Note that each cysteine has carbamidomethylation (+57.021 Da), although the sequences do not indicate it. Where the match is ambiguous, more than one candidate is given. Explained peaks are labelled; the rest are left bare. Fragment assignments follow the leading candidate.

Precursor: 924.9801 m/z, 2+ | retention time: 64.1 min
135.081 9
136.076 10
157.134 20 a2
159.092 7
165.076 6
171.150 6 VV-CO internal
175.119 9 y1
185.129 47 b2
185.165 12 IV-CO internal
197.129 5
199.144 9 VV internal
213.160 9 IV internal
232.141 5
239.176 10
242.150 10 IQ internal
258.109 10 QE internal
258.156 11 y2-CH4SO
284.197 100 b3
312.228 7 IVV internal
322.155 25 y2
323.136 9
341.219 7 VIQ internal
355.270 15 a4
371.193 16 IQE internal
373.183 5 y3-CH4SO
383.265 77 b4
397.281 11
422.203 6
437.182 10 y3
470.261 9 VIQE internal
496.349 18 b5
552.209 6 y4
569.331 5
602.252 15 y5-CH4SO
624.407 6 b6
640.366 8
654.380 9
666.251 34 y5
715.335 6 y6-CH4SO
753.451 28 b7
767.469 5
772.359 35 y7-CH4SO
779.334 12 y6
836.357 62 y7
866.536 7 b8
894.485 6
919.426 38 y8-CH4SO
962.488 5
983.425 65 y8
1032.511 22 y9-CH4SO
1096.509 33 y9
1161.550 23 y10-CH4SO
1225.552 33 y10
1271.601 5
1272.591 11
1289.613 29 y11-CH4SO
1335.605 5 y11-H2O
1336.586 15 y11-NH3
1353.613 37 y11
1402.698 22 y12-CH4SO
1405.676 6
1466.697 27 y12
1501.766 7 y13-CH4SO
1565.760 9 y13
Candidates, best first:
  AIVVIQEIFGINDDM[+15.9949]R (0.99)
Chemical formula: C81H133N21O26S; Precursor mass error: +0.3 ppm; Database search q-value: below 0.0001; From protein: Dienelactone hydrolase family protein (H16_A2215, Q0K9K9); Taxon: Cupriavidus necator; Observed mass: 1847.946 Da

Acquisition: Species sampled: Cupriavidus necator H16. The sample: strain: H16 (DSM 428); genome: GCA_000009285.2; material: whole cells; setting: chemostat steady state; medium: minimal medium, ammonium limitation (fructose carbon source); dilution rate: 0.25 per hour. enzyme=trypsin. Instrument and fragmentation method: Q Exactive HF, HCD.